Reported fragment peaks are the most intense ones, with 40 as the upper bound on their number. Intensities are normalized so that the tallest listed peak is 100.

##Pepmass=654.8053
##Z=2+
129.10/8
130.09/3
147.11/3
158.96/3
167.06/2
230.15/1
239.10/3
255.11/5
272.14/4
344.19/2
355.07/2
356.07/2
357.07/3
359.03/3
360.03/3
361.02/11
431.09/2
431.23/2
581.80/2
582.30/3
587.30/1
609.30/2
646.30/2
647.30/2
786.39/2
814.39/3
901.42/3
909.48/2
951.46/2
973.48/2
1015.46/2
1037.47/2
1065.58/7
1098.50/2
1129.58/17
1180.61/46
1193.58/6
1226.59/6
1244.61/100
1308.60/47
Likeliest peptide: DRPAM(ox)NLSGGM(ox)K (0.90)
Monoisotopic mass: 1307.5962 Da; Error: -0.1 ppm; Matched intensity: 36%; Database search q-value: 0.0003; From protein: ABC efflux transporter, ATP-binding protein (NVIE_006460, A0A060HHQ7); Precursor neutral mass: 1307.596 Da; Residues whose order the peaks leave open: P3-L7
Annotation:
129.10 → y1-H2O
130.09 → y1-NH3
147.11 → y1
230.15 → y2-CH4SO
255.11 → b2-NH3
272.14 → b2
344.19 → y4-CH4SO
431.23 → y5-CH4SO
786.39 → a7
814.39 → b7
901.42 → b8
951.46 → b10-CH4SO
973.48 → y10-CH4SO
1015.46 → b10
1037.47 → y10
1098.50 → b11-CH4SO
1129.58 → y11-CH4SO
1193.58 → y11
1308.60 → parent

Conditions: Source species: Nitrososphaera viennensis EN76. The sample: strain: EN76; material: membrane fraction; medium: freshwater medium with ammonium chloride and pyruvate; setting: continuous bioreactor culture; extract: n-dodecyl-beta-D-maltoside solubilised membrane proteins, gel bands. The proteins underwent trypsin digestion. Instrument: Q Exactive HF. Charge deconvolution was applied to those fragments whose charge was readable.